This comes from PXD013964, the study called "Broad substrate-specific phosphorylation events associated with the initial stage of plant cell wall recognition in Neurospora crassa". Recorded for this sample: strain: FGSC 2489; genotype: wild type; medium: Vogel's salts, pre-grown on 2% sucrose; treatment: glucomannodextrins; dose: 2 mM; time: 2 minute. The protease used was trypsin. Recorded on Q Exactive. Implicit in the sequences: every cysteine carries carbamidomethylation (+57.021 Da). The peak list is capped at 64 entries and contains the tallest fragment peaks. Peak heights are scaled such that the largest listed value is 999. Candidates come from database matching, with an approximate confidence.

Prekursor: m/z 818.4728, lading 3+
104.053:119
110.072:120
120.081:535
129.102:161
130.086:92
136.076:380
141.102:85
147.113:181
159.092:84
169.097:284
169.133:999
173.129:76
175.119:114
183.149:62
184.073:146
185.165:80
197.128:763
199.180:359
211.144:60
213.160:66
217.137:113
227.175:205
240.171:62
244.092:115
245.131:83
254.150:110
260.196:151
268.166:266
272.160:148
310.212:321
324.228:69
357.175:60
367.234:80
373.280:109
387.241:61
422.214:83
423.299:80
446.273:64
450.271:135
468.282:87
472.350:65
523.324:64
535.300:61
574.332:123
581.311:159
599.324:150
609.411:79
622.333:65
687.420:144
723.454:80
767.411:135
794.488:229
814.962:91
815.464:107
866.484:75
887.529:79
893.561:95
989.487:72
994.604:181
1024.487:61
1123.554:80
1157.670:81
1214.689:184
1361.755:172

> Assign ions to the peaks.
147.113  y1 +K
260.196  y2 +L
373.280  y3 +I
472.350  y4 +V
609.411  y5 +H
723.454  y6 +N
794.488  y7 +A
893.561  y8 +V
994.604  y9 +T
1157.670  y10 +Y
1214.689  y11 +G
1361.755  y12 +F
814.962  y15 2+ +PAV
227.175  b2 +IL
324.228  b3 +P
423.299  b4 +V
129.102  y1-H2O
130.086  y1-NH3
199.180  a2
254.150  int(LGT-H2O)
268.166  int(PAV)
272.160  int(LGT)
310.212  int(LPV)
367.234  int(PVLG)
422.214  int(VANH)
468.282  int(PVLGT)
599.324  int(PVLGTM)
104.053  M immonium
110.072  H immonium
120.081  F immonium
136.076  Y immonium
815.464  y15 2+ isotope

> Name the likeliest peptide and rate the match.
ILPVLGTMPAVFGYTVANHVILK 99%